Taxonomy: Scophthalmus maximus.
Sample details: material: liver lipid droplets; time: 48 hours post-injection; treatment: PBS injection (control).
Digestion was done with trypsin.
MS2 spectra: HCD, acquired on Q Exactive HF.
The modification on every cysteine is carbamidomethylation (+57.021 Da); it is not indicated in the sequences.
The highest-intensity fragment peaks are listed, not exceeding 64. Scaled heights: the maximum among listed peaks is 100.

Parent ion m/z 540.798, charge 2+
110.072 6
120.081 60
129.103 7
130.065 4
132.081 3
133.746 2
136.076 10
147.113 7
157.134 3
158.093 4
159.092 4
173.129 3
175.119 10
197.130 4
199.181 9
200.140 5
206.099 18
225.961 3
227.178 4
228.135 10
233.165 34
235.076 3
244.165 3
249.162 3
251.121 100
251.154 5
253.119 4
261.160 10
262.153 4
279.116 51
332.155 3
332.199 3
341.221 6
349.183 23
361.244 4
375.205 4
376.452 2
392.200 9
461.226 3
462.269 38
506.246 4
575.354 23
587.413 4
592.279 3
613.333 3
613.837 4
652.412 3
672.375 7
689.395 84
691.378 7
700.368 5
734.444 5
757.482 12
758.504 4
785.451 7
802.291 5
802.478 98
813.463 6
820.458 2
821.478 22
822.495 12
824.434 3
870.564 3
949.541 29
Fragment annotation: a2 at 251.12, y7 at 802.48, y6 at 689.40, imm(F) at 120.08, b2 at 279.12, y4 at 462.27, y8 at 949.54, y5 at 575.35, y3 at 349.18, y1 at 175.12, internal LN at 228.14, b3 at 392.20, y7-NH3 at 785.45, y6-NH3 at 672.38, internal LNL at 341.22, internal LN-CO at 200.14, y2 at 262.15, internal FLN at 375.21, b4 at 506.25, y1-NH3 at 158.09, y3-NH3 at 332.16
Leading candidate: MFLNLLSSR
Est. probability: 99%
Other contenders: none
Mods: none
Explained intensity: 69%
Cleavages seen: 8 of 8
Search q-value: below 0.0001
Neutral mass: 1079.581 Da
Probable co-eluting peptide: FLSM(ox)LLTLK [z=2] - y1 at 147.11, b2 at 261.16, y3 at 361.24, y5 at 587.41, y6 at 734.44, y7 at 821.48